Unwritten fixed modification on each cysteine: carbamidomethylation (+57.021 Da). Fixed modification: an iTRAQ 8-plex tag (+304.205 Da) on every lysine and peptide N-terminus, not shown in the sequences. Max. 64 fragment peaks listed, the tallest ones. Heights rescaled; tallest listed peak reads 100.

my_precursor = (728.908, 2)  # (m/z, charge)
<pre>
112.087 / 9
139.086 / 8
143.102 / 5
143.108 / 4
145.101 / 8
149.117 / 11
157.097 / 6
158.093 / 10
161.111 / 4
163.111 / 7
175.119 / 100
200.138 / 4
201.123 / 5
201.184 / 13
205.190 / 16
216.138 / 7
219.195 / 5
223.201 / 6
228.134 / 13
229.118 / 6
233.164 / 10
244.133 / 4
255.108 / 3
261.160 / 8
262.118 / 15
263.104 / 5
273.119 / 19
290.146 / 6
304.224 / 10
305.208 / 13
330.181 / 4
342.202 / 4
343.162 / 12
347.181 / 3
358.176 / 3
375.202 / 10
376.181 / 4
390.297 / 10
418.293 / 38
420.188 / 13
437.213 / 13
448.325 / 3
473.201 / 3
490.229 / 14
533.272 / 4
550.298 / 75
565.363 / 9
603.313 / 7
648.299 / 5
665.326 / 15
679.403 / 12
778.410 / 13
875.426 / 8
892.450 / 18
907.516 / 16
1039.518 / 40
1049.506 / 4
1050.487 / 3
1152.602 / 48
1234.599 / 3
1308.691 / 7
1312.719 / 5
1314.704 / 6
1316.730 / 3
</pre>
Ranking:
  IFNLDLFDR	0.99
Modified residues: only the fixed ones
Elemental formula: C61[13C]7H105N16[15N]O18
Theoretical neutral mass: 1455.8029 Da
Bond coverage: 8 of 8
Species: Phaeodactylum tricornutum
Observed mass: 1455.801 Da
Stretches of unproven order: none
Fragment ions: 112.087 R-NH3 immonium, 158.093 y1-NH3, 175.119 y1, 200.138 int NL-CO, 201.123 int LD-CO, 228.134 int NL, 229.118 int LD, 233.164 int LF-CO, 261.160 int LF, 262.118 int FN, 263.104 int FD, 273.119 y2-NH3, 290.146 y2, 342.202 int LDL, 343.162 int NLD, 375.202 int FNL, 390.297 a1, 418.293 b1, 420.188 y3-NH3, 437.213 y3, 490.229 int FNLD, 533.272 y4-NH3, 550.298 y4, 565.363 b2, 648.299 y5-NH3, 665.326 y5, 679.403 b3, 778.410 y6, 875.426 y7-NH3, 892.450 y7, 907.516 b5, 1039.518 y8

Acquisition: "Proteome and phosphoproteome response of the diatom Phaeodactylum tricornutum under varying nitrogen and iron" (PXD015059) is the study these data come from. Source organism: Phaeodactylum tricornutum. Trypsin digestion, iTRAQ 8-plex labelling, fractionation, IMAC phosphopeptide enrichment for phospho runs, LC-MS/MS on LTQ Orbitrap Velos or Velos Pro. The sample: material: cells. Digest: trypsin. Source instrument: LTQ Orbitrap Velos.